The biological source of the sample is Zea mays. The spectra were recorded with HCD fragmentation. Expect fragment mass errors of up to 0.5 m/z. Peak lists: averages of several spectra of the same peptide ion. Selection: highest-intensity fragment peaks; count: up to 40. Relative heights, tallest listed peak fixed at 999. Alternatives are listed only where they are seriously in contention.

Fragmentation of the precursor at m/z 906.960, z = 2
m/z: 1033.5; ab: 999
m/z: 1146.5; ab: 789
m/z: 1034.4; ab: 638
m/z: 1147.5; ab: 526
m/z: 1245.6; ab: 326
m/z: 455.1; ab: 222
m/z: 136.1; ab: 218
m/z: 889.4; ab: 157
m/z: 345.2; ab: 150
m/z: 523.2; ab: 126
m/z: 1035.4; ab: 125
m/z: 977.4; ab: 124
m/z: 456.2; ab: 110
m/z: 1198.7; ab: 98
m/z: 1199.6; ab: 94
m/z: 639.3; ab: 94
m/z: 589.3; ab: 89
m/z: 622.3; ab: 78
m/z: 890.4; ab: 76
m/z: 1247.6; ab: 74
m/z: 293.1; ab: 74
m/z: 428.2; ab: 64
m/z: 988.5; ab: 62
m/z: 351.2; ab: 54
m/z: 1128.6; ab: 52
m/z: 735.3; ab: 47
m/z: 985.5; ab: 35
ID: SGFYLVLGSSNVDEGLR
P(correct): 0.90
Molecular formula: C80H125N21O27; Monoisotopic mass: 1811.9054 Da; Bond coverage: 7 of 16; Order taken from the database: S1-Y4, G8-S9, S10-V12, D13-E14, G15-R17
Assignments:
136.1,Y immonium
345.2,y3
455.1,b4
589.3,y5
639.3,a6
889.4,y8
890.4,y8+i
1033.5,y10
1034.4,y10+i
1128.6,y11-18
1146.5,y11
1147.5,y11+i
1245.6,y12